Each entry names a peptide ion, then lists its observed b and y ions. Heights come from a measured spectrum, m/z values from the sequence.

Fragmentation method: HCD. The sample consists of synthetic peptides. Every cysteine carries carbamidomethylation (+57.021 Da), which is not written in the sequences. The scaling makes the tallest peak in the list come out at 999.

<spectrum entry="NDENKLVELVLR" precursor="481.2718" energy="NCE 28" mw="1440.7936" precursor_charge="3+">
<mz>175.119 194.139 230.077 250.681 288.203 315.203 357.674 359.120 364.737 387.271 407.209 471.730 473.163 485.326 500.355 542.348 601.258 606.869 629.398 664.383 714.342 728.466 813.410 841.551 942.453 969.646 1055.537</mz>
<intensity>130 40 150 60 300 10 20 40 30 490 10 20 40 60 649 170 130 230 999 340 260 370 80 180 70 10 10</intensity>
<label>"y1" "y3++" "b2" "y4++" "y2" "y5++" "b6++" "b3" "y6++" "y3" "b7++" "b8++" "b4" "y8++" "y4" "y9++" "b5" "y10++" "y5" "y11++" "b6" "y6" "b7" "y7" "b8" "y8" "b9"</label>
</spectrum>

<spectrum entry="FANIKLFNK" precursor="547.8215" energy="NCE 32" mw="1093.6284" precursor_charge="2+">
<mz>147.113 219.113 261.156 325.205 333.156 381.747 408.224 438.769 446.240 474.287 521.308 574.335 649.403 687.419 762.487 834.487 876.530 947.567</mz>
<intensity>430 769 450 20 859 50 430 500 170 689 689 30 999 310 420 170 829 290</intensity>
<label>"y1" "b2" "y2" "y5++" "b3" "y6++" "y3" "y7++" "b4" "y8++" "y4" "b5" "y5" "b6" "y6" "b7" "y7" "y8"</label>
</spectrum>

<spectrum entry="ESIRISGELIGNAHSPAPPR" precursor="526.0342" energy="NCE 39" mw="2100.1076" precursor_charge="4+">
<mz>175.119 217.082 269.161 272.172 369.224 372.206 381.206 416.725 440.262 486.267 502.257 537.314 558.799 615.341 624.346 708.373 743.405 761.405 832.442 872.447 985.531 986.540 1003.507</mz>
<intensity>320 40 60 100 240 160 160 30 100 40 370 999 230 70 679 60 140 200 60 360 120 70 110</intensity>
<label>"y1" "b2" "y5++" "y2" "y3" "b7++" "y7++" "y8++" "y4" "b4" "y10++" "y5" "y11++" "y12++" "y6" "y14++" "b7" "y7" "y8" "b8" "b9" "y19++" "y10"</label>
</spectrum>

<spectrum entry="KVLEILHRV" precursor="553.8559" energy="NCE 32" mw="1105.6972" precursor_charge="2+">
<mz>118.086 228.171 274.187 341.255 411.246 440.274 470.297 489.808 495.316 524.330 637.414 766.457 879.541 978.609</mz>
<intensity>69 413 69 34 138 103 34 34 34 241 276 379 999 310</intensity>
<label>"y1" "b2" "y2" "b3" "y3" "y7++" "b4" "y8++" "b8++" "y4" "y5" "y6" "y7" "y8"</label>
</spectrum>

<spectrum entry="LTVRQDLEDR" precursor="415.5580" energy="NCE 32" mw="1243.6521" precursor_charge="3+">
<mz>175.119 215.139 290.146 419.188 466.233 515.767 532.273 566.291 647.299 713.394 775.358</mz>
<intensity>330 60 250 100 80 569 170 999 50 80 60</intensity>
<label>"y1" "b2" "y2" "y3" "y7++" "y8++" "y4" "y9++" "y5" "b6" "y6"</label>
</spectrum>

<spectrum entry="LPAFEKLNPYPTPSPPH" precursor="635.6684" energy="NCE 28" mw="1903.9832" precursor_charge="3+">
<mz>156.077 211.144 219.111 253.130 267.637 282.181 350.182 366.687 429.250 437.214 457.261 496.745 505.787 534.267 558.292 587.319 635.315 635.845 686.387 732.367 738.878 778.411 799.471 812.412 847.930 895.431 896.457 913.514 992.484 1106.526 1173.630 1219.611</mz>
<intensity>450 150 10 130 80 60 779 150 20 60 10 30 180 450 40 280 180 150 60 999 20 30 30 50 110 30 90 110 70 20 70 10</intensity>
<label>"y1" "b2" "y4++" "y2" "y5++" "b3" "y3" "y7++" "b4" "y4" "b8++" "y9++" "b9++" "y5" "b5" "b10++" "y6" "b11++" "b6" "y7" "y13++" "b14++" "b7" "y14++" "y15++" "y8" "y16++" "b8" "y9" "y10" "b10" "y11"</label>
</spectrum>

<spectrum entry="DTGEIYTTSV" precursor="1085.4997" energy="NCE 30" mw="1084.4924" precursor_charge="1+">
<mz>205.118 217.082 274.103 306.166 403.146 407.214 516.230 679.293 780.341</mz>
<intensity>90 170 60 130 999 30 420 180 70</intensity>
<label>"y2" "b2" "b3" "y3" "b4" "y4" "b5" "b6" "b7"</label>
</spectrum>

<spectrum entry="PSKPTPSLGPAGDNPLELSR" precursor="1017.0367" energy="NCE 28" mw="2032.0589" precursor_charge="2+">
<mz>175.119 185.092 262.151 313.187 375.235 504.278 511.287 714.414 761.897 808.456 812.420 828.457 860.947 865.478 924.994 968.510 1000.506 1033.568 1168.596 1205.616 1225.617 1319.659 1338.701 1522.786 1658.838 1720.886</mz>
<intensity>122 95 95 486 149 40 310 122 554 297 54 472 999 149 554 189 81 40 203 230 567 40 135 405 40 257</intensity>
<label>"y1" "b2" "y2" "b3" "y3" "y4" "b5" "y6" "y15++" "b8" "y16++" "y7" "y17++" "b9" "y18++" "y19++" "y9" "b11" "y11" "b13" "y12" "b14" "y13" "y15" "b17" "y17"</label>
</spectrum>

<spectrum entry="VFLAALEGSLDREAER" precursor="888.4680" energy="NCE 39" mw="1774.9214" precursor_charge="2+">
<mz>175.119 247.144 304.162 360.228 375.199 431.265 488.246 502.302 504.241 516.757 581.278 637.820 660.342 673.339 708.857 765.400 838.934 888.453 1032.507 1161.549 1272.695 1401.737 1416.708 1601.817</mz>
<intensity>609 999 40 340 170 120 10 70 200 280 30 30 170 40 60 100 80 609 30 10 30 10 10 30</intensity>
<label>"y1" "b2" "y2" "b3" "y3" "b4" "y8++" "b5" "y4" "y9++" "y10++" "y11++" "y5" "y12++" "y13++" "y14++" "y15++" "y7" "y9" "y10" "b12" "b13" "y13" "b15"</label>
</spectrum>

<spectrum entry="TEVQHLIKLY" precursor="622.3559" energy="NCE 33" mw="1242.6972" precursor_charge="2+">
<mz>182.081 231.098 295.165 330.166 393.747 423.260 458.225 475.277 507.311 531.819 536.344 571.832 595.283 649.428 708.367 786.487 821.452 914.546 949.547 1013.614 1062.631</mz>
<intensity>410 999 450 170 70 310 60 140 70 360 100 40 360 80 819 260 869 60 120 150 30</intensity>
<label>"y1" "b2" "y2" "b3" "y6++" "y3" "b4" "b8++" "y8++" "b9++" "y4" "y9++" "b5" "y5" "b6" "y6" "b7" "y7" "b8" "y8" "b9"</label>
</spectrum>

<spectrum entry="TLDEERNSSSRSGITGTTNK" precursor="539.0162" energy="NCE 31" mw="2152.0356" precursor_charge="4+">
<mz>147.113 215.139 261.156 362.203 520.273 565.619 608.633 646.975 648.331 684.670 710.327</mz>
<intensity>43 87 33 11 11 65 119 999 22 195 22</intensity>
<label>"y1" "b2" "y2" "y3" "y5" "y16+++" "y17+++" "y18+++" "y13++" "y19+++" "b13++"</label>
</spectrum>

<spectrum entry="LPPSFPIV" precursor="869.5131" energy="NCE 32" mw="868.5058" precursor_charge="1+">
<mz>211.144 308.197 328.223 475.292 542.297 639.350 659.376 752.434 756.429</mz>
<intensity>609 90 390 210 699 100 130 130 999</intensity>
<label>"b2" "b3" "y3" "y4" "b5" "b6" "y6" "b7" "y7"</label>
</spectrum>